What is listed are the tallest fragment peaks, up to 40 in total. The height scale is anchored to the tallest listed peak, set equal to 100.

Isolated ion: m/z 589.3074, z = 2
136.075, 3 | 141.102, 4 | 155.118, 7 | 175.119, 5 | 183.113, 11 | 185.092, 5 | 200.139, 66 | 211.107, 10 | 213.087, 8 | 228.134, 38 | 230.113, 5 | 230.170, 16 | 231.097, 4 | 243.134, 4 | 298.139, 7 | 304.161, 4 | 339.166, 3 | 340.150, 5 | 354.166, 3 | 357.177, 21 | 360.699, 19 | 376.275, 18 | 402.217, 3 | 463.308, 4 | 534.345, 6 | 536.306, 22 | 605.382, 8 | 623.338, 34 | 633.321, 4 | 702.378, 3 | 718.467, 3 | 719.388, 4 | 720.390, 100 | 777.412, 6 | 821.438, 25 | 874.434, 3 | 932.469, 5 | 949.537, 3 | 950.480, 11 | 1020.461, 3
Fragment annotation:
185.092	int PS
200.139	a2
211.107	b2-NH3
213.087	int ET-H2O
228.134	b2
230.170	intact tag
231.097	int ET
243.134	int LE
339.166	b3-H2O
340.150	b3-NH3
357.177	b3
360.699	y4++
376.275	y1
402.217	y5-H2O++
536.306	y2
623.338	y3
702.378	y4-H2O
720.390	y4
821.438	y5
932.469	y6-H2O
950.480	y6
Interpretation: NLETPSC[Carbamidomethyl]K[TMT6plex]
P(correct): 99%
Chemical formula: C46[13C]4H85N12[15N]O17S
Precursor error: -0.8 ppm
Bond coverage: 6 of 7
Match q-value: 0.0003
Protein match: Adenylate kinase 2, mitochondrial (Ak2, Q9WTP6)
Position in protein: 86-93
Protein's organism: Mus musculus
Neutral mass: 1176.600 Da
Order not shown by the fragments: N1-L2

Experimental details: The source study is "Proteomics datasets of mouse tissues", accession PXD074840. Origin (species): Mus musculus. Experimental condition: strain: C57BL/6N; sex: male and female mixed in TMT set. The digestion used trypsin. Which instrument and fragmentation? Orbitrap Exploris 240 and HCD.